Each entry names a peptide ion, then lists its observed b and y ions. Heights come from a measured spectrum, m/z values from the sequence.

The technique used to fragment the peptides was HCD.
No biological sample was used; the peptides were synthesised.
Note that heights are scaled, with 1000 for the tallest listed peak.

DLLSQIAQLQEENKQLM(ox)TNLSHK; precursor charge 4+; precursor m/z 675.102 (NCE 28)
mz 147.1128 intens 63 y1
mz 229.1183 intens 1000 b2
mz 284.1717 intens 32 y2
mz 342.2024 intens 305 b3
mz 371.2037 intens 63 y3
mz 423.7105 intens 11 y7²⁺
mz 429.2344 intens 84 b4
mz 480.2526 intens 32 y8²⁺
mz 484.2878 intens 11 y4
mz 557.2930 intens 63 b5
mz 572.6176 intens 32 y14³⁺
mz 598.3307 intens 42 y5
mz 608.3293 intens 32 y10²⁺
mz 610.3123 intens 74 y15³⁺
mz 652.9984 intens 74 y16³⁺
mz 665.3508 intens 105 y11²⁺
mz 670.3770 intens 95 b6
mz 676.6775 intens 316 y17³⁺
mz 699.3784 intens 95 y6
mz 714.3721 intens 305 y18³⁺
mz 729.8721 intens 116 y12²⁺
mz 741.4141 intens 32 b7
mz 757.0583 intens 253 y19³⁺
mz 786.0690 intens 979 y20³⁺
mz 794.3934 intens 316 y13²⁺
mz 823.7637 intens 705 y21³⁺
mz 846.4138 intens 63 y7
mz 858.4227 intens 347 y14²⁺
mz 869.4727 intens 42 b8
mz 914.9647 intens 295 y15²⁺
mz 959.4979 intens 32 y8
mz 978.9940 intens 211 y16²⁺
mz 1014.5126 intens 400 y17²⁺
mz 1071.0546 intens 242 y18²⁺
mz 1087.5564 intens 21 y9
mz 1135.0839 intens 21 y19²⁺
mz 1178.5999 intens 21 y20²⁺

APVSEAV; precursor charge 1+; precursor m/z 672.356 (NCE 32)
mz 118.0863 intens 50 y1
mz 169.0972 intens 1000 b2
mz 189.1234 intens 330 y2
mz 268.1656 intens 640 b3
mz 355.1976 intens 490 b4
mz 405.1980 intens 170 y4
mz 484.2402 intens 940 b5
mz 555.2773 intens 520 b6
mz 601.3192 intens 260 y6

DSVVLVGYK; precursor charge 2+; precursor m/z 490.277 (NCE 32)
mz 147.1128 intens 140 y1
mz 203.0663 intens 300 b2
mz 302.1347 intens 170 b3
mz 310.1761 intens 130 y2
mz 367.1976 intens 460 y3
mz 401.2031 intens 80 b4
mz 466.2660 intens 410 y4
mz 514.2871 intens 20 b5
mz 579.3501 intens 650 y5
mz 678.4185 intens 1000 y6
mz 777.4869 intens 280 y7

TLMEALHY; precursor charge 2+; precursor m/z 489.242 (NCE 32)
mz 182.0812 intens 20 y1
mz 215.1390 intens 450 b2
mz 319.1401 intens 1000 y2
mz 382.1758 intens 30 y6²⁺
mz 432.2242 intens 120 y3
mz 503.2613 intens 200 y4
mz 632.3038 intens 290 y5
mz 763.3444 intens 700 y6
mz 876.4284 intens 40 y7

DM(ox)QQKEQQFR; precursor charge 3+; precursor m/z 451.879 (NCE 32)
mz 175.1190 intens 481 y1
mz 263.0696 intens 423 b2
mz 322.1874 intens 731 y2
mz 388.6658 intens 19 b6²⁺
mz 391.1282 intens 96 b3
mz 418.2247 intens 558 y6²⁺
mz 450.2459 intens 942 y3
mz 482.2540 intens 173 y7²⁺
mz 519.1868 intens 58 b4
mz 546.2833 intens 115 y8²⁺
mz 578.3045 intens 1000 y4
mz 590.2586 intens 19 b9²⁺
mz 619.8010 intens 58 y9²⁺
mz 707.3471 intens 885 y5
mz 776.3243 intens 38 b6
mz 835.4421 intens 442 y6
mz 963.5007 intens 38 y7

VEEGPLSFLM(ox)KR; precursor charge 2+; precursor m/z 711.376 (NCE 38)
mz 175.1190 intens 432 y1
mz 229.1183 intens 1000 b2
mz 303.2139 intens 189 y2
mz 358.1609 intens 63 b3
mz 399.2206 intens 95 y6²⁺
mz 415.1823 intens 53 b4
mz 450.2493 intens 158 y3
mz 455.7626 intens 42 y7²⁺
mz 504.2890 intens 263 y8²⁺
mz 532.7997 intens 274 y9²⁺
mz 563.3334 intens 263 y4
mz 597.3210 intens 116 y10²⁺
mz 661.8423 intens 42 y11²⁺
mz 710.4018 intens 368 y5
mz 797.4338 intens 842 y6
mz 910.5179 intens 221 y7
mz 1007.5707 intens 221 y8
mz 1064.5922 intens 242 y9
mz 1193.6348 intens 158 y10
mz 1322.6772 intens 32 y11

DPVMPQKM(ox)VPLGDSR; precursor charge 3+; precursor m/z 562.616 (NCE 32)
mz 175.1190 intens 20 y1
mz 213.0870 intens 130 b2
mz 262.1510 intens 410 y2
mz 312.1554 intens 370 b3
mz 322.6718 intens 180 y6²⁺
mz 377.1779 intens 10 y3
mz 398.7047 intens 20 b7²⁺
mz 434.1994 intens 140 y4
mz 443.1959 intens 100 b4
mz 472.2224 intens 40 b8²⁺
mz 509.7711 intens 50 y9²⁺
mz 547.2834 intens 130 y5
mz 573.8004 intens 20 y10²⁺
mz 622.3268 intens 370 y11²⁺
mz 644.3362 intens 1000 y6
mz 668.3073 intens 20 b6
mz 687.8470 intens 140 y12²⁺
mz 737.3812 intens 30 y13²⁺
mz 743.4046 intens 90 y7
mz 796.4022 intens 140 b7
mz 890.4400 intens 70 y8
mz 943.4376 intens 80 b8
mz 1018.5350 intens 50 y9
mz 1042.5060 intens 40 b9
mz 1146.5936 intens 10 y10
mz 1243.6464 intens 10 y11

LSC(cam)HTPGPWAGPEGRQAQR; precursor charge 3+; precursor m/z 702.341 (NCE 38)
mz 175.1190 intens 130 y1
mz 201.1234 intens 20 b2
mz 303.1775 intens 20 y2
mz 358.2015 intens 40 y6²⁺
mz 498.2129 intens 50 b4
mz 499.7599 intens 40 y9²⁺
mz 502.2732 intens 30 y4
mz 535.2785 intens 20 y10²⁺
mz 554.2557 intens 30 b10²⁺
mz 599.2606 intens 70 b5
mz 676.8445 intens 90 y12²⁺
mz 705.3553 intens 150 y13²⁺
mz 715.3958 intens 40 y6
mz 753.8817 intens 1000 y14²⁺
mz 804.4055 intens 210 y15²⁺
mz 872.9349 intens 60 y16²⁺
mz 998.5126 intens 20 y9
mz 1069.5497 intens 20 y10

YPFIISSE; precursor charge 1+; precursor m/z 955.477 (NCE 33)
mz 148.0604 intens 20 y1
mz 235.0925 intens 50 y2
mz 261.1234 intens 430 b2
mz 322.1245 intens 50 y3
mz 408.1918 intens 1000 b3
mz 435.2086 intens 40 y4
mz 521.2758 intens 660 b4
mz 634.3599 intens 190 b5
mz 721.3920 intens 40 b6
mz 792.4138 intens 70 y7

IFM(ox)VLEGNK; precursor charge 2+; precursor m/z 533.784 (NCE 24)
mz 147.1128 intens 40 y1
mz 261.1598 intens 420 b2
mz 318.1772 intens 150 y3
mz 408.1952 intens 260 b3
mz 447.2198 intens 180 y4
mz 477.2417 intens 580 y8²⁺
mz 507.2636 intens 120 b4
mz 560.3038 intens 310 y5
mz 620.3477 intens 70 b5
mz 659.3723 intens 460 y6
mz 749.3902 intens 50 b6
mz 806.4117 intens 1000 b7
mz 953.4761 intens 310 y8

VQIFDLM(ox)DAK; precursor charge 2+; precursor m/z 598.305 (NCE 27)
mz 147.1128 intens 20 y1
mz 218.1499 intens 40 y2
mz 228.1343 intens 1000 b2
mz 333.1768 intens 30 y3
mz 341.2183 intens 160 b3
mz 428.1995 intens 40 y7²⁺
mz 480.2122 intens 50 y4
mz 484.7415 intens 20 y8²⁺
mz 548.7708 intens 40 y9²⁺
mz 593.2963 intens 110 y5
mz 708.3232 intens 190 y6
mz 855.3917 intens 580 y7
mz 968.4758 intens 940 y8
mz 1096.5343 intens 20 y9

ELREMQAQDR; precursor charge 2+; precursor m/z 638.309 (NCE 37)
mz 175.1190 intens 980 y1
mz 290.1459 intens 60 y2
mz 399.2350 intens 160 b3
mz 418.2045 intens 90 y3
mz 489.2416 intens 290 y4
mz 517.2458 intens 60 y8²⁺
mz 573.7878 intens 1000 y9²⁺
mz 617.3002 intens 290 y5
mz 659.3181 intens 120 b5
mz 748.3406 intens 360 y6
mz 787.3767 intens 200 b6
mz 858.4138 intens 140 b7
mz 877.3832 intens 490 y7
mz 986.4724 intens 120 b8
mz 1101.4994 intens 500 b9

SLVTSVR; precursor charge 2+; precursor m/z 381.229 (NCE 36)
mz 175.1190 intens 570 y1
mz 201.1234 intens 560 b2
mz 274.1874 intens 90 y2
mz 361.2194 intens 250 y3
mz 462.2671 intens 910 y4
mz 561.3355 intens 1000 y5
mz 674.4196 intens 20 y6